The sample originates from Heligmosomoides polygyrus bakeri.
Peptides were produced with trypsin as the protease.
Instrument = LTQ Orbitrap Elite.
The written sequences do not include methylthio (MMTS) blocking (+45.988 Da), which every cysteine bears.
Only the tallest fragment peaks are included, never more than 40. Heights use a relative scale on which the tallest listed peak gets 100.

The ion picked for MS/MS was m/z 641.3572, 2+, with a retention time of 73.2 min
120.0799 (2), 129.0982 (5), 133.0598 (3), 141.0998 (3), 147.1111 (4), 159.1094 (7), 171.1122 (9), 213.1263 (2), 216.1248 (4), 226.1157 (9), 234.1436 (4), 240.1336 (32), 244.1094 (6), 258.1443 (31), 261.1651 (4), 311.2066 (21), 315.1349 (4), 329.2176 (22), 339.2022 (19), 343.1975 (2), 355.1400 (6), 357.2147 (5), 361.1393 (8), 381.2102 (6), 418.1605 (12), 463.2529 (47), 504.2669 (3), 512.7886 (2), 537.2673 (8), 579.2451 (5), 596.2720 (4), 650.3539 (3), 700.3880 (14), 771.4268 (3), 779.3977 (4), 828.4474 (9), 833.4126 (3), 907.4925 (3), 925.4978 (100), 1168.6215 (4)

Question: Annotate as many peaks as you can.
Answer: 147.1111: y1 | 171.1122: b2 | 240.1336: b3-H2O | 258.1443: b3 | 329.2176: a4 | 339.2022: b4-H2O | 357.2147: b4 | 463.2529: y9²⁺ | 504.2669: y4 | 512.7886: y10²⁺ | 537.2673: internal-PGAPVD | 700.3880: y6 | 771.4268: y7 | 828.4474: y8 | 907.4925: y9-H2O | 925.4978: y9 | 1168.6215: y12

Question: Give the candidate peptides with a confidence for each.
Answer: IGSVPGAPVDIEK (0.99)

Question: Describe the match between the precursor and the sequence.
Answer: +1.7 ppm, based on a calculated m/z of 641.3561.

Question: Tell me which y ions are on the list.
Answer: y1, y4, y6, y7, y8, y9, y10 and y12.